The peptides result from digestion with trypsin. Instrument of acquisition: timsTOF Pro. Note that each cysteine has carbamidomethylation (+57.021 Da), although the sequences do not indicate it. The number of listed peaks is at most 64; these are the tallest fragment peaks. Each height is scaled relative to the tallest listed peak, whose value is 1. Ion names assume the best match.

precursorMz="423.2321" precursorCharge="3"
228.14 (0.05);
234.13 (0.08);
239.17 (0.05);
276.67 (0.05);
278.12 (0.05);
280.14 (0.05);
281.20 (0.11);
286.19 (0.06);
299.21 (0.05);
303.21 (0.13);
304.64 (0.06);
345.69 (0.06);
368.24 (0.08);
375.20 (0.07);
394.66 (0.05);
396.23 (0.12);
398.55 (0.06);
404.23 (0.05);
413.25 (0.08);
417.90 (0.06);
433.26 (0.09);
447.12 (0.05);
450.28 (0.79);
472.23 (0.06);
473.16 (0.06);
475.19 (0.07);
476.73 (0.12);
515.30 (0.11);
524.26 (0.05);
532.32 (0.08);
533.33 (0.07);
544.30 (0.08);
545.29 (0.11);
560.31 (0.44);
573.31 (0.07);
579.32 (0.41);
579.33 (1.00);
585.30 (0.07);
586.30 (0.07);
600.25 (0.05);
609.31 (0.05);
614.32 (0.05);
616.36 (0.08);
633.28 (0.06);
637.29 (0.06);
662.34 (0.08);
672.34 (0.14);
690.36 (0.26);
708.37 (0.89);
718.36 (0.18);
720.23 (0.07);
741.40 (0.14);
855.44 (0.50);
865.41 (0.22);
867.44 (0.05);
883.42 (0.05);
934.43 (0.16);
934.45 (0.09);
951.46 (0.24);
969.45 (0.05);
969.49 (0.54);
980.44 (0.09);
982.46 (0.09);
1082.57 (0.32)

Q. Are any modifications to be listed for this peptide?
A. No reportable modification.

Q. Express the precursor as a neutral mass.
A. 1266.674 Da, from (m/z − 1.00728) × 3.

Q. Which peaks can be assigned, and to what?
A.
281.20: b3-H2O
286.19: y2-NH3
299.21: b3
303.21: y2
375.20: int LNF
396.23: b4-NH3
404.23: y9 3+
413.25: b4
433.26: y3-NH3
450.28: y3
476.73: y7-NH3 2+
532.32: a5
560.31: b5
579.33: y4
672.34: b6-NH3
690.36: y5-H2O
708.37: y5
855.44: y6
951.46: y7-H2O
969.49: y7
1082.57: y8

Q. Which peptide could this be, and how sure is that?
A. GKLNFEEFKR (0.99)